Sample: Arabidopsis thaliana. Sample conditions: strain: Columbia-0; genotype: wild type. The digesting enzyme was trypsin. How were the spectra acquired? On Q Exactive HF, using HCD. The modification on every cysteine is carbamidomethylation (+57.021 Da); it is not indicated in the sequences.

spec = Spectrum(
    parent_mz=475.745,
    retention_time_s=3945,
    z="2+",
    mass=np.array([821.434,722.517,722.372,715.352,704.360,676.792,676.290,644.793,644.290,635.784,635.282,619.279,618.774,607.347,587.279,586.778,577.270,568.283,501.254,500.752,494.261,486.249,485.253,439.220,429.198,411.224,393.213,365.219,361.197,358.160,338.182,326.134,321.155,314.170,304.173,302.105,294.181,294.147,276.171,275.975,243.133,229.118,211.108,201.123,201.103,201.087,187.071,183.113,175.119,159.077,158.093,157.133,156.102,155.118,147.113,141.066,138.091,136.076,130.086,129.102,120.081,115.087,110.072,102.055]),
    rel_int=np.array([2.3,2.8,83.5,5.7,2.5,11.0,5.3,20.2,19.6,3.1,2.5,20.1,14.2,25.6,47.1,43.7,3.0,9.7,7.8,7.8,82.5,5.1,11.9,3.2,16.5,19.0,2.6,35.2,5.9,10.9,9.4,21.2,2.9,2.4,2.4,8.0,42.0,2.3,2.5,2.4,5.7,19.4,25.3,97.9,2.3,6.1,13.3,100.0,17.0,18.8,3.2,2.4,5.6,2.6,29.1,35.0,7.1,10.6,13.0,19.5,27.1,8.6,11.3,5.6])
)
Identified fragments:
m/z 102.06: a(1)
m/z 120.08: imm. F
m/z 129.10: y(1)-H2O
m/z 130.09: y(1)-NH3
m/z 147.11: y(1)
m/z 201.09: int. EA
m/z 201.12: a(2)
m/z 211.11: b(2)-H2O
m/z 229.12: b(2)
m/z 243.13: int. IE
m/z 276.17: y(2)-H2O
m/z 294.18: y(2)
m/z 304.17: y(5)^2
m/z 314.17: int. IEA
m/z 326.13: b(3)-H2O
m/z 358.16: int. DIE
m/z 365.22: y(3)
m/z 411.22: y(7)^2
m/z 429.20: int. DIEA
m/z 439.22: b(4)-H2O
m/z 494.26: y(4)
m/z 607.35: y(5)
m/z 704.36: y(6)-H2O
m/z 722.37: y(6)
m/z 821.43: y(7)
Matches: {"EVDIEAFK": "almost certain, 99%"}
Modified residues: none
Cleavages seen: 7 of 7
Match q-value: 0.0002
Residues whose order the peaks leave open: none